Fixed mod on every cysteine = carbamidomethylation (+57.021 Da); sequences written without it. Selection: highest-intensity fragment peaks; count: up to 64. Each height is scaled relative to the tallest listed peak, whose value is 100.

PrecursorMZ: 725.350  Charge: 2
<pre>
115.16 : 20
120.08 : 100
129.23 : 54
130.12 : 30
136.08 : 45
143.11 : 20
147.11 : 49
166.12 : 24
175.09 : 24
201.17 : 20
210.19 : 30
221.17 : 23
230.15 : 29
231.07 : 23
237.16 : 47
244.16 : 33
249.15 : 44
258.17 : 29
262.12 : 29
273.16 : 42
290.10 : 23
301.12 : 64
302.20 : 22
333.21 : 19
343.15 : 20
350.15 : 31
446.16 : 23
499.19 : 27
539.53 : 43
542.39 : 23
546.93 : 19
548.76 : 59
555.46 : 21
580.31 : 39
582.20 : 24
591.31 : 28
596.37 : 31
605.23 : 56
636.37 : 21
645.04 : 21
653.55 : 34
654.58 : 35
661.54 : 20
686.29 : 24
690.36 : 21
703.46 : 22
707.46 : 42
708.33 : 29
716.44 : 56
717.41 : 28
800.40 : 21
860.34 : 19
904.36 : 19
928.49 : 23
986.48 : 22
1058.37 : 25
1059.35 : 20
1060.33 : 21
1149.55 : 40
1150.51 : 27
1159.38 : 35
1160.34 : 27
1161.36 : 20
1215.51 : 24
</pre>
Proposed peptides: {"HYYWGGSGPGIQK": "99%"}
Theoretical neutral mass: 1448.6837 Da
Source protein: Contactin-associated protein-like 2 (CNTNAP2, Q9UHC6)
Neutral mass: 1448.685 Da
Order not fixed by the main ion series: H1-Y2, S7-G8, P9-Q12
Annotated peaks: Imm-Y at 136.08, y1 at 147.11, y2-NH3 at 258.17, a2 at 273.16, b2 at 301.12, b3-H2O at 446.16, y5 at 542.39, y7 at 686.29, b5 at 707.46, precursor-H2O(2+) at 716.44, y9 at 800.40, y10 at 986.48, y11 at 1149.55, y11 13C at 1150.51

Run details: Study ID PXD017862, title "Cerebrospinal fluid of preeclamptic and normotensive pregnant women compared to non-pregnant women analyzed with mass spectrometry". Material from Homo sapiens was analysed. Recorded for this sample: material: cerebrospinal fluid; clinical group: preeclampsia. The protease here was trypsin. The instrument used was Orbitrap Fusion Lumos. Expect fragment mass errors of up to 0.5 m/z.